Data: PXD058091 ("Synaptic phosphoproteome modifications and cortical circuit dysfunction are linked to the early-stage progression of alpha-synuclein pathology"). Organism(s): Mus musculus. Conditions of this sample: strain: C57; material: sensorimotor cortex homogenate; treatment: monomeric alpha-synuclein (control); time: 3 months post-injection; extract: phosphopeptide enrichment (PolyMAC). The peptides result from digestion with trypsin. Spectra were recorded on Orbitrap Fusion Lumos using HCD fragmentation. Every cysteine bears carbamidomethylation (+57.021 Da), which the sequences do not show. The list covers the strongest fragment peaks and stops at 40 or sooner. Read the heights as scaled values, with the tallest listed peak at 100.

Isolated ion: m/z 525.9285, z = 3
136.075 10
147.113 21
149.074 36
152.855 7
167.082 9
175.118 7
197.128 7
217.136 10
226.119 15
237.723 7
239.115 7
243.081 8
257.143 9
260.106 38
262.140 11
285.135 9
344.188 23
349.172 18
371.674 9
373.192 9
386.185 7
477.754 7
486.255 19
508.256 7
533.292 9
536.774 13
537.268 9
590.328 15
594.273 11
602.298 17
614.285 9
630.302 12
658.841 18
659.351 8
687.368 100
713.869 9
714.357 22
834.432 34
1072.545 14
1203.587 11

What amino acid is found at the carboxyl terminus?
Lysine (K).

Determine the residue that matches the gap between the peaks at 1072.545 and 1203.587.
The match is methionine (M): gap 131.042, residue mass 131.040.

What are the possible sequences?
#1 MQIMTHFPGAISDK (0.99)

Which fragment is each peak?
147.113 is y1, 262.140 is y2, 349.172 is y3, 533.292 is y5, 687.368 is y7, 344.188 is y7^2, 834.432 is y8, 486.255 is y9^2, 1072.545 is y10, 536.774 is y10^2, 1203.587 is y11, 602.298 is y11^2, 658.841 is y12^2, 260.106 is b2, 373.192 is b3, 371.674 is b6^2, 713.869 is y13-H2O^2, 714.357 is y13-NH3^2, 243.081 is b2-NH3, 226.119 is internal PGA, 239.115 is internal TH, 257.143 is internal HF-CO, 285.135 is internal HF, 386.185 is internal THF

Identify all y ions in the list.
y1, y2, y3, y5, y7, y8, y9, y10, y11 and y12.

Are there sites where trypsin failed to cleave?
No.

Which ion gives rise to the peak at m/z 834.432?
m/z 834.432, ion y8, the last 8 residues (FPGAISDK), charge 1+.

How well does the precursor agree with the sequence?
Theory gives m/z 525.9268; the error is then +3.3 ppm.